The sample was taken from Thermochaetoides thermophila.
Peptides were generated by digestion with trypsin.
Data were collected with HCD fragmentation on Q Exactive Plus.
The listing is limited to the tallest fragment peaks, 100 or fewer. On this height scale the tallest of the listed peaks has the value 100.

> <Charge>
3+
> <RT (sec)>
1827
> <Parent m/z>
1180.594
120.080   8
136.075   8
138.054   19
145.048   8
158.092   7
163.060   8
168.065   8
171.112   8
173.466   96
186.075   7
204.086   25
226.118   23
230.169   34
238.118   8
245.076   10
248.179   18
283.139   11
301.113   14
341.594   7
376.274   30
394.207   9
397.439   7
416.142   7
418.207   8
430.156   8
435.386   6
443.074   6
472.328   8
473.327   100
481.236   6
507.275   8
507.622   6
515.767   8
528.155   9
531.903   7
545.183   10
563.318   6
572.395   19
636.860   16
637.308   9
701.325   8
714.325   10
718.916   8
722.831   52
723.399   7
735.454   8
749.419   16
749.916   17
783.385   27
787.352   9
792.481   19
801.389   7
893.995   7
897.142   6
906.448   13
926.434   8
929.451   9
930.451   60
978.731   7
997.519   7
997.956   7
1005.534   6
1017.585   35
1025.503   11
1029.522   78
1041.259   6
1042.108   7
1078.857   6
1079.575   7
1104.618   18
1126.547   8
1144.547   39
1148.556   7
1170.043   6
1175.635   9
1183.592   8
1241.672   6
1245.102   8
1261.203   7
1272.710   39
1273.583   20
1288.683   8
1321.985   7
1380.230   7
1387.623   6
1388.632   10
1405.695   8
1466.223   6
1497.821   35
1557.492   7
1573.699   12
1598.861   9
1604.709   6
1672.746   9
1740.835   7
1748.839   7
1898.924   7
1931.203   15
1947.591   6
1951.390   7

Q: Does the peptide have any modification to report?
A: Yes, the peptide bears a TMT 6/10/11-plex tag on the N-terminus and a TMT 6/10/11-plex tag on K29.

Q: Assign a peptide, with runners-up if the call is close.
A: [TMT6plex]-YNFEFVDENGEVVAVTPGAPASPQGYVPK[TMT6plex] (prob. 90%)

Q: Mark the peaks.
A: y1 = 376.27, y2 = 473.33, y3 = 572.40, y4 = 735.45, y5 = 792.48, y7 = 1017.59, y8 = 1104.62, y10 = 1272.71, y10²⁺ = 636.86, y13 = 1497.82, y13²⁺ = 749.42, y14 = 1598.86, b2 = 507.28, b4 = 783.39, b5 = 930.45, b6 = 1029.52, b7 = 1144.55, b8 = 1273.58, b9 = 1387.62, b11 = 1573.70, b12 = 1672.75, b7-H2O = 1126.55, VA internal = 171.11, PQ internal = 226.12, DE internal = 245.08, PQG internal = 283.14, ENG internal = 301.11, PGAPA internal = 394.21, DENG internal = 416.14, ENGE internal = 430.16, PASPQ internal = 481.24, F immonium = 120.08, Y immonium = 136.08, intact tag = 230.17, y13²⁺ M+1 = 749.92, b9 M+1 = 1388.63

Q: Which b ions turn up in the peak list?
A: b2, b4, b5, b6, b7, b8, b9, b11 and b12.

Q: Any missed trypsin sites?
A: No missed cleavages.

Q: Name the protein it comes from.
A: Cleavage and polyadenylation specificity factor subunit 5 (CTHT_0025930, G0S693, Chaetomium thermophilum), residues 219 to 247.

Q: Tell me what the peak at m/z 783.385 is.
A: Peak at m/z 783.385, assigned b4: the first 4 residues (YNFE), charge 1+.